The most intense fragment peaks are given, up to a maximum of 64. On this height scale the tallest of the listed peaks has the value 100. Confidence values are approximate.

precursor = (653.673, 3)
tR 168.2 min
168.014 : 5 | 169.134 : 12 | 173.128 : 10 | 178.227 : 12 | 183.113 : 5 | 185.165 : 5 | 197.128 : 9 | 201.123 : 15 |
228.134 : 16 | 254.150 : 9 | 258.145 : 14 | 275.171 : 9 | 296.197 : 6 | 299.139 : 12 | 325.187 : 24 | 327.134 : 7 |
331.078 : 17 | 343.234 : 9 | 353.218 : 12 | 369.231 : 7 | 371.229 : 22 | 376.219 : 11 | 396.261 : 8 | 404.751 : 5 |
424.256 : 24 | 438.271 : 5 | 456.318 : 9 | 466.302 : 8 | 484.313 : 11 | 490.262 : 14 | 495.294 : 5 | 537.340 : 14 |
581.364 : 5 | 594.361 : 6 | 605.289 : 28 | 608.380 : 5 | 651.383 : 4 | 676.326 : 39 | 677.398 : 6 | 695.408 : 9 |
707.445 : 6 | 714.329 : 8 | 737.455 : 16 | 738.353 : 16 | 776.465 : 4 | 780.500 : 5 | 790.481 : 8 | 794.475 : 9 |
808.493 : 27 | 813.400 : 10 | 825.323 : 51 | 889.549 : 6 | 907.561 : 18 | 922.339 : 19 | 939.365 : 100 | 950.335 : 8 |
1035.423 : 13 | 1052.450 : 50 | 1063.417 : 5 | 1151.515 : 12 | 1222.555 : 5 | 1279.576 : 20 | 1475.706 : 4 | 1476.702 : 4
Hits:
  ISLGLPVGAVINC(mmts)ADNTGAK - very strong, 99%
Bonds covered: 15 of 19; Measured neutral mass: 1957.997 Da; Order not shown by the fragments: I1-S2, L3-G4, G18-K20
Peak labels: internal PV-CO (169.134), a2 (173.128), b2-H2O (183.113), internal PV (197.128), b2 (201.123), internal IN (228.134), internal PVG (254.150), y3-NH3 (258.145), y3 (275.171), b3-H2O (296.197), internal PVGA (325.187), a4 (343.234), b4-H2O (353.218), b4 (371.229), y4 (376.219), internal PVGAV (424.256), a5 (456.318), b5-H2O (466.302), b5 (484.313), y5 (490.262), internal PVGAVI (537.340), b6 (581.364), y6 (605.289), y7 (676.326), b8 (737.455), y15++ (738.353), a9 (780.500), b9-H2O (790.481), b9 (808.493), y8 (825.323), b10-H2O (889.549), b10 (907.561), y9-NH3 (922.339), y9 (939.365), y10-NH3 (1035.423), y10 (1052.450), y11 (1151.515), y12 (1222.555), y13 (1279.576), y15 (1475.706), y15 isotope (1476.702)

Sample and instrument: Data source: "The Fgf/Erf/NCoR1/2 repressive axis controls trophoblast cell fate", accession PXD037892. The sample originates from Mus musculus. Sample conditions: strain: TSGFP trophoblast stem cell line; material: trophoblast stem cells; genotype: Tbl1x-3xFlag overexpression; treatment: PD0325901; dose: 3 µM; extract: anti-FLAG co-immunoprecipitation of nuclear extract, on-bead digest; method: Orbitrap Fusion Lumos. Digestion was done with trypsin. The fragments were produced by HCD.